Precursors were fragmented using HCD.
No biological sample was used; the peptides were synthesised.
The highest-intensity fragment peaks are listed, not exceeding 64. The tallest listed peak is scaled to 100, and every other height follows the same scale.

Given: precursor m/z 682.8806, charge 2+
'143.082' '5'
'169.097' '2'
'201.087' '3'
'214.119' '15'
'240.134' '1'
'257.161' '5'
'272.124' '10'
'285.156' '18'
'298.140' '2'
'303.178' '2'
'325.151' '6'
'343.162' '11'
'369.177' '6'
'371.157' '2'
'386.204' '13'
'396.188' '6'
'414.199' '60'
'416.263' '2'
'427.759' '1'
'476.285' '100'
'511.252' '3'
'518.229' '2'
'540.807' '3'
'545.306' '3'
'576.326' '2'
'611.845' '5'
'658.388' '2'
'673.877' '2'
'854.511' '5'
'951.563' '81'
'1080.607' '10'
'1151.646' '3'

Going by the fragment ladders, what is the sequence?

A precursor at m/z 682.8806 with charge 2+ means a neutral mass of 1363.747 Da.

For the y series, read from the C-terminus and start from water plus a proton (19.018):
y? 303.178: +284.160 = a gap that fits Q + R (order open)
y? 416.263: +113.085 = L/I
y? 545.306: +129.043 = E
y? 658.388: +113.082 = L/I
y? 854.511: +196.123 = a gap that fits P + V (order open)
y? 951.563: +97.052 = P
y? 1080.607: +129.044 = E
y? 1151.646: +71.039 = A
Taking the last y ion from MH+ leaves 213.11 = a gap that fits G + R, or N + V (order open)

For the b series, read from the N-terminus and start from a proton (1.007):
b2 143.082: +142.075 = perhaps A + A
b3 214.119: +71.037 = A
b4 285.156: +71.037 = A
b5 414.199: +129.043 = E
b6 511.252: +97.053 = P

Result: <gap 142.075>AAEP<gap 196.123>LEL<gap 284.160>, incomplete where a mass is shown. Read L as L or I.

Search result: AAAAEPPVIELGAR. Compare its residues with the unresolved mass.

AA accounts for the 142.075 gap (calc. 142.074).
PV accounts for the 196.123 gap (calc. 196.121).
GAR accounts for the 284.160 gap (calc. 284.160).
The peptide's calculated mass is 1363.746 Da.

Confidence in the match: firm
Ions assigned: 476.29: y9 2+ | 951.56: y9 | 414.20: b5 | 285.16: b4 | 214.12: b3 | 386.20: a5 | 343.16: internal AAAE | 1080.61: y10 | 272.12: internal AAE | 369.18: internal AAEP | 396.19: b5-H2O | 854.51: y8 | 611.85: y12 2+ | 143.08: b2 | 257.16: a4 | 511.25: b6 | 1151.65: y11 | 201.09: internal AE | 540.81: y10 2+ | 545.31: y5 | 298.14: internal AEP | 673.88: parent-H2O 2+ | 658.39: y6 | 576.33: y11 2+ | 303.18: y3 | 416.26: y4 | 427.76: y8 2+